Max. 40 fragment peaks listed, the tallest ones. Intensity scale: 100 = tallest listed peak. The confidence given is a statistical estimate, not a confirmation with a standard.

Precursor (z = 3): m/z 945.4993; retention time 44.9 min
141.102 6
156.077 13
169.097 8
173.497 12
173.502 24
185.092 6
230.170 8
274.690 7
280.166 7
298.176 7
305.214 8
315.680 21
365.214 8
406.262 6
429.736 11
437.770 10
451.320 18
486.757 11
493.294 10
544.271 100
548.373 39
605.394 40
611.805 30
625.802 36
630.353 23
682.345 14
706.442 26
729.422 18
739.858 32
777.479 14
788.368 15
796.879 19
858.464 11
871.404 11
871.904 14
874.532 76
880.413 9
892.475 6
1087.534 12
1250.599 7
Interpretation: (tmtpro)-TSHVENDYIDNPSLAPATGPK(tmtpro)
Chance of being right: 99%
Chemical formula: C112[13C]14H198N28[15N]4O41 | Calculated monoisotopic mass: 2833.4743 Da | Precursor mass error: +0.6 ppm | Cleavages seen: 17 of 20 | Taxon: Rattus norvegicus | Neutral mass: 2833.476 Da | Order not shown by the fragments: P12-A15
Peaks accounted for: y1 451.320, y2 548.373, y2 2+ 274.690, y3 605.394, y4 706.442, y5 777.479, y6 874.532, y6 2+ 437.770, b1 406.262, b2 493.294, b3 630.353, b3 2+ 315.680, b4 729.422, b4 2+ 365.214, b5 858.464, b5 2+ 429.736, b6 2+ 486.757, b7 1087.534, b7 2+ 544.271, b8 1250.599, b8 2+ 625.802, b9 2+ 682.345, b10 2+ 739.858, b11 2+ 796.879, b11-NH3 2+ 788.368, b13-NH3 2+ 880.413, int. AP-CO 141.102, int. AP 169.097, int. PS 185.092, int. PSL-H2O 280.166, int. PSL 298.176, tag ion 305.214

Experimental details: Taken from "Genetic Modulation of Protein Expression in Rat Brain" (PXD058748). The sample was taken from Rattus norvegicus. Conditions of this sample: material: whole brain. The proteins were cleaved with trypsin. Instrument: Orbitrap Fusion; fragmentation: HCD.